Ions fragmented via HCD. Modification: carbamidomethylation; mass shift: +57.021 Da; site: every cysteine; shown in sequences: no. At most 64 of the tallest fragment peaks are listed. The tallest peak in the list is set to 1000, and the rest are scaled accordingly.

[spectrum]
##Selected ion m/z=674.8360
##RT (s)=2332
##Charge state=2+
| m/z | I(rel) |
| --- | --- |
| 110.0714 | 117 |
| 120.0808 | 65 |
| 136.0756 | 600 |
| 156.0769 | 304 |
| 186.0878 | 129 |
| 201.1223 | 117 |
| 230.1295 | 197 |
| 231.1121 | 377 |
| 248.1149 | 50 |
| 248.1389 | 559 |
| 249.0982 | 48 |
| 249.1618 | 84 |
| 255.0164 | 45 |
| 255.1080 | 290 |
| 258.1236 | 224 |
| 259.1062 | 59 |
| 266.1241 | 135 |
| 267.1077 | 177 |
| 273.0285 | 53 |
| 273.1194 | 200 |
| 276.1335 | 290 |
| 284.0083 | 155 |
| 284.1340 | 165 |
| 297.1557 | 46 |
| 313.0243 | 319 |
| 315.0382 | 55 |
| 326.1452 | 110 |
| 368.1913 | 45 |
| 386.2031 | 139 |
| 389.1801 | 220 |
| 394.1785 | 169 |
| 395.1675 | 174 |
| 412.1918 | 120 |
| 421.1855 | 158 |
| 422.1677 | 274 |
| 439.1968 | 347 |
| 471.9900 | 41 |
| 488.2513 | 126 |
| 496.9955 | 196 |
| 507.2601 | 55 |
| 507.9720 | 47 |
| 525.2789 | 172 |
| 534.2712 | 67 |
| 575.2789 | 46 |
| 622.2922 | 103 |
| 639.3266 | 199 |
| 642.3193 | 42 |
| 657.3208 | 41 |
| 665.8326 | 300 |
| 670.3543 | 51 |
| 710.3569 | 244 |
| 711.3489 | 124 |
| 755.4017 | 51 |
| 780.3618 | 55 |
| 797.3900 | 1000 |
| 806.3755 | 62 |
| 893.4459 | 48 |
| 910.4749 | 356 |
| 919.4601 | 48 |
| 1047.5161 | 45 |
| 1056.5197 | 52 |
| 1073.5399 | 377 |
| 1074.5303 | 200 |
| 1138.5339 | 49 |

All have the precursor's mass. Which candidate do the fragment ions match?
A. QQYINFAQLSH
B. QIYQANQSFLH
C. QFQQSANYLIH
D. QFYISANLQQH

D, namely QFYISANLQQH. Matches (b and y ions) = 1 for A, 1 for B, 3 for C and 11 for D.

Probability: 99%
Ions assigned: y1 +H = 156.08; y2 +Q = 284.13; y3 +Q = 412.19; y4 +L = 525.28; y5 +N = 639.33; y7 +SA = 797.39; y8 +I = 910.47; y9 +Y = 1073.54; b2 +QF = 276.13; b3 +Y = 439.20; b6 +ISA = 710.36; y2-H2O = 266.12; y2-NH3 = 267.11; y3-NH3 = 395.17; y7-NH3 = 780.36; y8-NH3 = 893.45; y9-NH3 = 1056.52; b2-H2O = 258.12; b2-NH3 = 259.11; b3-H2O = 421.19; b3-NH3 = 422.17; b4-H2O = 534.27; b5-NH3 = 622.29; b7-H2O = 806.38; b8-H2O = 919.46; b9-H2O = 1047.52; a2 = 248.14; prec-H2O²⁺ = 665.83; int. AN = 186.09; int. IS = 201.12; int. SAN-H2O = 255.11; int. SAN = 273.12; int. ISAN = 386.20; imm. H = 110.07; imm. F = 120.08; imm. Y = 136.08